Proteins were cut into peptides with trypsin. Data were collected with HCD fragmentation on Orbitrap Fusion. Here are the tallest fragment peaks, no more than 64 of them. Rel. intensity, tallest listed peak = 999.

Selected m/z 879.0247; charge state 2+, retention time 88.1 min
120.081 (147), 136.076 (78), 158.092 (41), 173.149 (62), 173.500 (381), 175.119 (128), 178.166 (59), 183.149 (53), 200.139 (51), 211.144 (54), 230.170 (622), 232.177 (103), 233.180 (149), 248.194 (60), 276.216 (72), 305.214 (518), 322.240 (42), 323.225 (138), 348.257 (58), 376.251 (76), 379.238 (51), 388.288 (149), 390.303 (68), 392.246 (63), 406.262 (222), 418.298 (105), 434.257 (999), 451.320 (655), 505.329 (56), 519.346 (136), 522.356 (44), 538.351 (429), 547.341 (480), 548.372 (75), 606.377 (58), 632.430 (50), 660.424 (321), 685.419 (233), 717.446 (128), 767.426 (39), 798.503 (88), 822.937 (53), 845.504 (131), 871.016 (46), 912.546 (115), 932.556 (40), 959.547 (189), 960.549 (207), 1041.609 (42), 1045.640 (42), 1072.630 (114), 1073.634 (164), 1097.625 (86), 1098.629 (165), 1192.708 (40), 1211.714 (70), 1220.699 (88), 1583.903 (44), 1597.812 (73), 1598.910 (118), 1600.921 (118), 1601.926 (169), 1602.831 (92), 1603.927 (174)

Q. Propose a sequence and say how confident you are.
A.
* [TMTpro]-EILGQNLFSK[TMTpro]: 0.99

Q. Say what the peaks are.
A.
- 451.32: y1
- 538.35: y2
- 685.42: y3
- 798.50: y4
- 912.55: y5
- 1097.63: y7
- 434.26: b1
- 547.34: b2
- 660.42: b3
- 717.45: b4
- 845.50: b5
- 959.55: b6
- 1072.63: b7
- 1192.71: y8-H2O
- 406.26: a1
- 519.35: a2
- 632.43: a3
- 120.08: imm F
- 305.21: whole tag
- 960.55: b6 13C

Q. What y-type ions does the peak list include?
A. y1, y2, y3, y4, y5 and y7.

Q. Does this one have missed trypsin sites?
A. None were missed.

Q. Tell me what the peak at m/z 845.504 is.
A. The m/z 845.504 peak is b5, meaning the first 5 residues (EILGQ), charge 1+.

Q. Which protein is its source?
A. Protein HTATIP2 (Htatip2, B0BNF8), residues 37 to 46.